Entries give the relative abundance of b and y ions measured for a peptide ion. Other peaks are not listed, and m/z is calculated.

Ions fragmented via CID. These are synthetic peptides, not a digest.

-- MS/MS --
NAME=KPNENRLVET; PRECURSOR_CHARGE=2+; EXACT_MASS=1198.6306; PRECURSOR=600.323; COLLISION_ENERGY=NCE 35
540.793, 1.00 [b9(2+)]
1071.543, 0.87 [y9]
536.275, 0.49 [y9(2+)]
476.272, 0.46 [b8(2+)]
974.490, 0.39 [y8]
731.405, 0.26 [y6]
860.447, 0.22 [y7]
583.283, 0.16 [b5]
226.155, 0.11 [b2]
469.241, 0.10 [b4]
426.738, 0.10 [b7(2+)]
951.537, 0.10 [b8]
370.196, 0.05 [b6(2+)]
852.469, 0.05 [b7]
739.385, 0.04 [b6]
617.362, 0.04 [y5]
249.108, 0.03 [y2]
1080.580, 0.03 [b9]
340.198, 0.02 [b3]
348.177, 0.02 [y3]
461.261, 0.01 [y4]
487.749, 0.01 [y8(2+)]
309.184, 0.01 [y5(2+)]
430.727, 0.01 [y7(2+)]
292.145, 0.01 [b5(2+)]
366.206, 0.01 [y6(2+)]

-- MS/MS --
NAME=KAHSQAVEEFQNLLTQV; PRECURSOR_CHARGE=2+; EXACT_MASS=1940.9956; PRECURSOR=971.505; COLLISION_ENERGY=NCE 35
912.966, 1.00 [b16(2+)]
848.936, 0.75 [b15(2+)]
798.412, 0.71 [b14(2+)]
741.870, 0.38 [b13(2+)]
1595.818, 0.24 [b14]
1482.734, 0.21 [b13]
722.394, 0.20 [b7]
851.437, 0.19 [b8]
1255.607, 0.18 [b11]
962.531, 0.16 [y8]
1127.548, 0.15 [b10]
980.480, 0.12 [b9]
1369.650, 0.08 [b12]
685.328, 0.07 [b12(2+)]
1696.865, 0.06 [b15]
347.193, 0.06 [y3]
815.462, 0.06 [y7]
907.458, 0.06 [y16(2+)]
1220.616, 0.05 [y10]
623.326, 0.05 [b6]
687.404, 0.05 [y6]
552.289, 0.04 [b5]
460.277, 0.04 [y4]
1091.573, 0.03 [y9]
424.230, 0.03 [b4]
573.361, 0.03 [y5]
1742.871, 0.02 [y15]
628.307, 0.02 [b11(2+)]
1605.812, 0.02 [y14]
337.198, 0.02 [b3]
1319.684, 0.01 [y11]
1390.721, 0.01 [y12]
564.278, 0.01 [b10(2+)]
1518.780, 0.01 [y13]
426.222, 0.01 [b8(2+)]
1813.908, 0.01 [y16]
1824.924, 0.01 [b16]

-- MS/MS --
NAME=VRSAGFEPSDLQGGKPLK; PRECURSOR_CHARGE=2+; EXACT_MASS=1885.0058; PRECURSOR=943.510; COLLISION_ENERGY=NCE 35
1529.771, 1.00 [b15]
1046.490, 0.95 [b10]
747.378, 0.83 [b7]
840.530, 0.64 [y8]
1139.642, 0.55 [y11]
1287.633, 0.44 [b12]
870.457, 0.31 [b17(2+)]
357.250, 0.20 [y3]
1344.654, 0.20 [b13]
813.915, 0.18 [b16(2+)]
1159.574, 0.18 [b11]
1401.676, 0.17 [b14]
765.389, 0.16 [b15(2+)]
815.925, 0.12 [y16(2+)]
618.336, 0.12 [b6]
1630.844, 0.11 [y16]
599.388, 0.11 [y6]
893.976, 0.08 [y17(2+)]
931.463, 0.08 [b9]
701.341, 0.07 [b14(2+)]
1268.684, 0.06 [y12]
542.366, 0.05 [y5]
485.345, 0.05 [y4]
1472.774, 0.05 [y14]
844.431, 0.05 [b8]
727.446, 0.05 [y7]
1415.753, 0.03 [y13]
672.831, 0.03 [b13(2+)]
414.246, 0.03 [b4]
772.409, 0.03 [y15(2+)]
523.749, 0.03 [b10(2+)]
708.380, 0.03 [y13(2+)]
580.291, 0.03 [b11(2+)]
471.267, 0.03 [b5]
521.798, 0.03 [y10(2+)]
736.891, 0.03 [y14(2+)]
1042.589, 0.02 [y10]
644.320, 0.02 [b12(2+)]
955.557, 0.02 [y9]
1543.812, 0.02 [y15]
343.209, 0.01 [b3]
1739.907, 0.01 [b17]
478.282, 0.01 [y9(2+)]
570.325, 0.01 [y11(2+)]
466.235, 0.01 [b9(2+)]
1626.823, 0.01 [b16]
1786.945, 0.01 [y17]

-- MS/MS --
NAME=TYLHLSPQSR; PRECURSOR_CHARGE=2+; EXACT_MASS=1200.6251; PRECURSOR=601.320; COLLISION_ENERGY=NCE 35
574.294, 1.00 [y5]
687.378, 0.83 [y6]
412.722, 0.69 [y7(2+)]
487.262, 0.51 [y4]
628.345, 0.40 [b5]
469.264, 0.39 [y8(2+)]
824.437, 0.39 [y7]
515.261, 0.30 [b4]
715.377, 0.17 [b6]
265.118, 0.12 [b2]
937.521, 0.09 [y8]
550.796, 0.07 [y9(2+)]
378.202, 0.03 [b3]
940.489, 0.02 [b8]
1027.521, 0.01 [b9]
262.151, 0.01 [y2]
514.264, 0.01 [b9(2+)]
390.210, 0.01 [y3]
175.119, 0.01 [y1]
812.430, 0.01 [b7]
406.719, 0.01 [b7(2+)]
358.192, 0.01 [b6(2+)]
344.193, 0.01 [y6(2+)]
1100.585, 0.01 [y9]
287.651, 0.01 [y5(2+)]

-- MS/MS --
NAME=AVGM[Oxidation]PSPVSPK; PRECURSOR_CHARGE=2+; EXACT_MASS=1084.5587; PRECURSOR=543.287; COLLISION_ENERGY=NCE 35
711.404, 1.00 [y7]
375.170, 0.36 [b4]
458.234, 0.28 [y9(2+)]
915.460, 0.14 [y9]
228.134, 0.07 [b3]
429.723, 0.06 [y8(2+)]
331.198, 0.06 [y3]
755.376, 0.05 [b8]
842.408, 0.05 [b9]
527.319, 0.04 [y5]
244.166, 0.03 [y2]
507.768, 0.03 [y10(2+)]
356.205, 0.02 [y7(2+)]
171.113, 0.02 [b2]
614.351, 0.01 [y6]
858.439, 0.01 [y8]
559.254, 0.01 [b6]
472.222, 0.01 [b5]
939.460, 0.01 [b10]
656.307, 0.01 [b7]
264.163, 0.01 [y5(2+)]

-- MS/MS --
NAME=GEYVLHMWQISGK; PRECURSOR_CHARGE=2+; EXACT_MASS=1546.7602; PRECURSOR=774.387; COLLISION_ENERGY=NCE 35
986.488, 1.00 [y8]
849.429, 0.52 [y7]
1099.572, 0.48 [y9]
718.388, 0.38 [y6]
681.355, 0.37 [y11(2+)]
830.387, 0.28 [b7]
1257.609, 0.27 [b10]
699.346, 0.26 [b6]
350.135, 0.23 [b3]
350.177, 0.23 [b6(2+)]
1144.524, 0.17 [b9]
291.166, 0.16 [y3]
1016.466, 0.15 [b8]
550.289, 0.14 [y9(2+)]
449.203, 0.14 [b4]
404.250, 0.11 [y4]
493.747, 0.10 [y8(2+)]
599.824, 0.10 [y10(2+)]
532.309, 0.09 [y5]
1344.641, 0.08 [b11]
562.287, 0.07 [b5]
1198.640, 0.07 [y10]
672.824, 0.05 [b11(2+)]
1401.662, 0.04 [b12]
701.335, 0.02 [b12(2+)]
1361.703, 0.02 [y11]
745.877, 0.01 [y12(2+)]
572.766, 0.01 [b9(2+)]
629.308, 0.01 [b10(2+)]
508.737, 0.01 [b8(2+)]

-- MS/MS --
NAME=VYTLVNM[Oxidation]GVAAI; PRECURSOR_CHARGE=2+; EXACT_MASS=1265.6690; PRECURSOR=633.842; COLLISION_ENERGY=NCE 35
691.344, 1.00 [y7]
576.339, 0.79 [b5]
577.301, 0.45 [y6]
1064.544, 0.35 [b10]
993.507, 0.30 [b9]
1135.582, 0.28 [b11]
477.271, 0.11 [b4]
274.176, 0.10 [y3]
790.413, 0.10 [y8]
203.139, 0.08 [y2]
690.382, 0.07 [b6]
903.497, 0.06 [y9]
837.417, 0.06 [b7]
430.266, 0.04 [y5]
364.187, 0.04 [b3]
263.139, 0.03 [b2]
894.439, 0.03 [b8]
373.245, 0.03 [y4]
1004.544, 0.01 [y10]
1167.608, 0.01 [y11]

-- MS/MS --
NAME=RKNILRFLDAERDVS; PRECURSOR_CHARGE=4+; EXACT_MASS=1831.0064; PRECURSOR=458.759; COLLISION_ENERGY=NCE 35
386.237, 1.00 [b9(3+)]
578.851, 0.50 [b9(2+)]
614.370, 0.32 [b10(2+)]
605.289, 0.31 [y5]
338.667, 0.26 [y6(2+)]
676.326, 0.21 [y6]
660.849, 0.20 [y11(2+)]
403.207, 0.18 [y10(3+)]
521.338, 0.18 [b8(2+)]
476.246, 0.16 [y4]
409.916, 0.16 [b10(3+)]
604.307, 0.14 [y10(2+)]
717.391, 0.09 [y12(2+)]
285.203, 0.08 [b2]
313.211, 0.06 [b5(2+)]
391.261, 0.05 [b6(2+)]
399.246, 0.05 [b3]
347.894, 0.05 [b8(3+)]
256.669, 0.05 [b4(2+)]
678.891, 0.04 [b11(2+)]
791.353, 0.04 [y7]
200.127, 0.03 [b3(2+)]
464.796, 0.03 [b7(2+)]
512.330, 0.03 [b4]
774.412, 0.02 [y13(2+)]
261.177, 0.02 [b6(3+)]
559.309, 0.02 [y14(3+)]
310.199, 0.01 [b7(3+)]
303.148, 0.01 [y5(2+)]
478.596, 0.01 [y12(3+)]
526.256, 0.01 [y9(2+)]
205.118, 0.01 [y2]
625.414, 0.01 [b5]
516.611, 0.01 [y13(3+)]
143.105, 0.01 [b2(2+)]
171.448, 0.01 [b4(3+)]
814.455, 0.01 [b13(2+)]
209.143, 0.01 [b5(3+)]
238.627, 0.01 [y4(2+)]
1051.505, 0.01 [y9]
781.516, 0.01 [b6]
838.460, 0.01 [y14(2+)]
904.437, 0.01 [y8]

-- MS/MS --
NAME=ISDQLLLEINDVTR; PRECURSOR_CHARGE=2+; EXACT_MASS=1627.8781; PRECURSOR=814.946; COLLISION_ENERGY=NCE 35
846.432, 1.00 [y7]
959.516, 0.94 [y8]
717.389, 0.60 [y6]
1072.600, 0.57 [y9]
604.305, 0.53 [y5]
670.377, 0.39 [b6]
783.461, 0.34 [b7]
912.504, 0.30 [b8]
557.293, 0.23 [b5]
1025.588, 0.21 [b9]
490.262, 0.12 [y4]
1185.684, 0.12 [y10]
444.209, 0.11 [b4]
375.235, 0.06 [y3]
1353.726, 0.06 [b12]
276.167, 0.06 [y2]
1139.631, 0.06 [b10]
1254.658, 0.04 [b11]
423.719, 0.02 [y7(2+)]
657.375, 0.02 [y11(2+)]
714.888, 0.02 [y12(2+)]
1454.774, 0.02 [b13]
1428.769, 0.01 [y12]
316.150, 0.01 [b3]
1313.742, 0.01 [y11]
758.404, 0.01 [y13(2+)]
1515.801, 0.01 [y13]
593.346, 0.01 [y10(2+)]
480.261, 0.01 [y8(2+)]